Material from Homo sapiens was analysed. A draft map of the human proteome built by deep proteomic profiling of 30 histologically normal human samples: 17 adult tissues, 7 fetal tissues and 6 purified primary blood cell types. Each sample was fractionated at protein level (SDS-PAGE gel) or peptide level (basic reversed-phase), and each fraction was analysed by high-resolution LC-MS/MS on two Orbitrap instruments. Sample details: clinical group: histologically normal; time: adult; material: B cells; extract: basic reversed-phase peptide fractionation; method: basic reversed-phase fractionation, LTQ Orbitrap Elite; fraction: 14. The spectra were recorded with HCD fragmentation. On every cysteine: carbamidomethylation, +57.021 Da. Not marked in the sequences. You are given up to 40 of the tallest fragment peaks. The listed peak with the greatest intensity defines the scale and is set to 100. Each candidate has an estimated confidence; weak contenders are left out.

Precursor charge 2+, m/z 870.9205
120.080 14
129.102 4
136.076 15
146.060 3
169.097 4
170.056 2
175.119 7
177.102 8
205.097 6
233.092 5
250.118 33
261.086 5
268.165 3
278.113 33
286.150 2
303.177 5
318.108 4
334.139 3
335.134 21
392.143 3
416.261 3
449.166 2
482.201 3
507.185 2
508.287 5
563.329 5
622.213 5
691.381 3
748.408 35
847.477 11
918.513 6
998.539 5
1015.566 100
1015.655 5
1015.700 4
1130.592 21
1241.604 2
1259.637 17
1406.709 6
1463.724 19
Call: NYGFEDPAVGQFLQR (prob. 99%)
Monoisotopic mass: 1739.8267 Da
Precursor error: -0.2 ppm
Matched intensity: 93%
Backbone bonds with an ion: 13 of 14
Protein match: 2'-5'-oligoadenylate synthase 3 (OAS3, Q9Y6K5)
Measured neutral mass: 1739.826 Da
Order not shown by the fragments: N1-Y2
Explained peaks: 120.080 imm(F); 136.076 imm(Y); 169.097 internal PA; 175.119 y1; 177.102 internal GF-CO; 205.097 internal GF; 250.118 a2; 261.086 b2-NH3; 268.165 internal PAV; 278.113 b2; 286.150 y2-NH3; 303.177 y2; 318.108 b3-NH3; 334.139 internal GFE; 335.134 b3; 392.143 internal FED; 416.261 y3; 449.166 internal GFED; 482.201 b4; 508.287 y9 2+; 563.329 y4; 691.381 y5; 748.408 y6; 847.477 y7; 918.513 y8; 998.539 y9-NH3; 1015.566 y9; 1130.592 y10; 1259.637 y11; 1406.709 y12; 1463.724 y13